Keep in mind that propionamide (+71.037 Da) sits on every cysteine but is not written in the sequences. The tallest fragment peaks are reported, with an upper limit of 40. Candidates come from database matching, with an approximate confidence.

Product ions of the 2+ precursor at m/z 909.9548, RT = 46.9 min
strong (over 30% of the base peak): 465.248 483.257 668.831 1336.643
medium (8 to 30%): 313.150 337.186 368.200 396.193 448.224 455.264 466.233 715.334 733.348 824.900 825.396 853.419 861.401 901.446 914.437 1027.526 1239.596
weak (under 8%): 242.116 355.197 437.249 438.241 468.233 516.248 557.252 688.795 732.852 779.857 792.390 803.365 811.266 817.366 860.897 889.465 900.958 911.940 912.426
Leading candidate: LGPSQPPDLAQAQDEPR [0.99]
Calculated mass: 1817.8908 Da; Precursor mass error: +2.3 ppm; Explained intensity: 78%; Bond coverage: 9 of 16; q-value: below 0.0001; Termini: one end was not made by the enzyme
Peaks accounted for: 668.83 (y12++) | 1336.64 (y12) | 483.26 (b5) | 465.25 (b5-H2O) | 466.23 (b5-NH3) | 825.40 (y7-H2O) | 337.19 (b4-H2O) | 824.90 (y15++) | 715.33 (y6) | 853.42 (y16++) | 1027.53 (y9) | 1239.60 (y11) | 901.45 (precursor-NH3++) | 914.44 (y8) | 455.26 (a5) | 313.15 (int PSQ) | 516.25 (y4) | 355.20 (b4) | 900.96 (precursor-H2O++) | 242.12 (int GPS) | 792.39 (b8) | 732.85 (y13++)

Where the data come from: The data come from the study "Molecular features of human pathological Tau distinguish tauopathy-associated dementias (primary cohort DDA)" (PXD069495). Sample source (organism): Homo sapiens. The sample: material: cerebral cortex; clinical group: Alzheimer disease; extract: sarkosyl-insoluble fraction. The proteins had been digested by trypsin. Data were collected on timsTOF Pro.